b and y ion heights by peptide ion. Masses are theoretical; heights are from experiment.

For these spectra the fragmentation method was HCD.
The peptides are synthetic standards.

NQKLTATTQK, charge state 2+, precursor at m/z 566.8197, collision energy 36
-----
1. (147.113, 0.37) [y1]
2. (243.109, 0.54) [b2]
3. (275.171, 0.19) [y2]
4. (371.204, 0.07) [b3]
5. (376.219, 0.25) [y3]
6. (445.769, 0.27) [y8++]
7. (477.267, 0.22) [y4]
8. (484.288, 0.21) [b4]
9. (548.304, 0.31) [y5]
10. (585.336, 0.07) [b5]
11. (649.352, 0.77) [y6]
12. (656.373, 0.05) [b6]
13. (762.436, 1.00) [y7]
14. (890.531, 0.71) [y8]
-----

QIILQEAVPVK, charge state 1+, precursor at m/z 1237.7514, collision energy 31
-----
1. (147.113, 0.14) [y1]
2. (242.150, 0.56) [b2]
3. (246.181, 0.06) [y2]
4. (343.234, 0.83) [y3]
5. (355.234, 0.89) [b3]
6. (442.302, 0.33) [y4]
7. (468.318, 0.44) [b4]
8. (513.340, 0.17) [y5]
9. (596.377, 0.30) [b5]
10. (642.382, 0.19) [y6]
11. (725.419, 0.57) [b6]
12. (770.441, 0.11) [y7]
13. (796.456, 1.00) [b7]
14. (883.525, 0.12) [y8]
15. (895.525, 0.41) [b8]
16. (992.578, 0.04) [b9]
17. (996.609, 0.06) [y9]
-----

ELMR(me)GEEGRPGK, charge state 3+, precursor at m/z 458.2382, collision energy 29
-----
1. (147.113, 0.06) [y1]
2. (204.134, 0.03) [y2]
3. (243.134, 0.04) [b2]
4. (257.658, 0.14) [y5++]
5. (301.187, 0.08) [y3]
6. (322.180, 0.06) [y6++]
7. (500.270, 0.23) [y9++]
8. (514.310, 0.24) [y5]
9. (565.790, 1.00) [y10++]
10. (613.801, 0.38) [b11++]
11. (622.332, 0.29) [y11++]
12. (643.352, 0.26) [y6]
13. (730.355, 0.02) [b6]
14. (829.416, 0.04) [y8]
15. (859.398, 0.02) [b7]
-----

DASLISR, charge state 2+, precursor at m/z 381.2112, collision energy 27
-----
1. (175.119, 0.10) [y1]
2. (187.071, 0.31) [b2]
3. (244.663, 0.02) [y4++]
4. (262.151, 0.22) [y2]
5. (274.103, 0.12) [b3]
6. (375.235, 0.69) [y3]
7. (488.319, 0.36) [y4]
8. (575.351, 1.00) [y5]
-----

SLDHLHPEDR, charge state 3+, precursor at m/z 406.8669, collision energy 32
-----
1. (175.119, 0.29) [y1]
2. (201.123, 0.10) [b2]
3. (258.624, 0.48) [y4++]
4. (290.146, 0.29) [y2]
5. (327.154, 0.07) [y5++]
6. (352.180, 0.02) [b6++]
7. (383.696, 0.03) [y6++]
8. (419.188, 0.27) [y3]
9. (452.225, 0.17) [y7++]
10. (453.209, 0.11) [b4]
11. (509.739, 0.27) [y8++]
12. (516.241, 1.00) [y4]
13. (566.293, 0.12) [b5]
14. (653.300, 0.58) [y5]
15. (703.352, 0.02) [b6]
16. (766.384, 0.25) [y6]
-----

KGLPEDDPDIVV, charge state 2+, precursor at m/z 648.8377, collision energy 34
-----
1. (118.086, 0.09) [y1]
2. (217.155, 0.35) [y2]
3. (299.208, 0.06) [b3]
4. (396.261, 0.01) [b4]
5. (426.709, 0.02) [b8++]
6. (484.222, 0.03) [b9++]
7. (525.303, 0.03) [b5]
8. (640.330, 0.08) [b6]
9. (755.357, 0.27) [b7]
10. (967.437, 1.00) [b9]
11. (1080.521, 0.61) [b10]
12. (1179.589, 0.05) [b11]
-----

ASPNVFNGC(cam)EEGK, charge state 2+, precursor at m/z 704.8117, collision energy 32
-----
1. (147.113, 0.03) [y1]
2. (159.076, 0.04) [b2]
3. (204.134, 0.15) [y2]
4. (333.177, 0.09) [y3]
5. (370.172, 0.02) [b4]
6. (462.219, 0.07) [y4]
7. (469.241, 0.03) [b5]
8. (622.250, 0.10) [y5]
9. (625.777, 0.79) [y11++]
10. (679.272, 0.33) [y6]
11. (793.315, 0.43) [y7]
12. (940.383, 1.00) [y8]
13. (1039.451, 0.41) [y9]
14. (1153.494, 0.27) [y10]
15. (1250.547, 0.11) [y11]
-----

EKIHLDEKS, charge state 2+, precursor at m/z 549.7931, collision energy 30
-----
1. (234.145, 0.26) [y2]
2. (258.145, 0.32) [b2]
3. (363.187, 0.63) [y3]
4. (371.229, 0.63) [b3]
5. (478.214, 0.26) [y4]
6. (485.272, 0.26) [y8++]
7. (497.272, 1.00) [b8++]
8. (591.298, 0.58) [y5]
9. (728.357, 0.84) [y6]
10. (736.399, 0.58) [b6]
11. (841.441, 0.63) [y7]
12. (865.441, 0.26) [b7]
-----

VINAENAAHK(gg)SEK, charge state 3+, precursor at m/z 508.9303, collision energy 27
-----
1. (147.113, 0.02) [y1]
2. (213.160, 0.12) [b2]
3. (327.203, 0.02) [b3]
4. (499.754, 0.03) [y8++]
5. (564.276, 0.06) [y9++]
6. (599.794, 0.15) [y10++]
7. (605.325, 0.02) [y4]
8. (656.816, 1.00) [y11++]
9. (713.358, 0.19) [y12++]
10. (742.384, 0.04) [y5]
11. (813.421, 0.03) [y6]
12. (884.458, 0.02) [y7]
13. (998.501, 0.03) [y8]
14. (1127.544, 0.01) [y9]
-----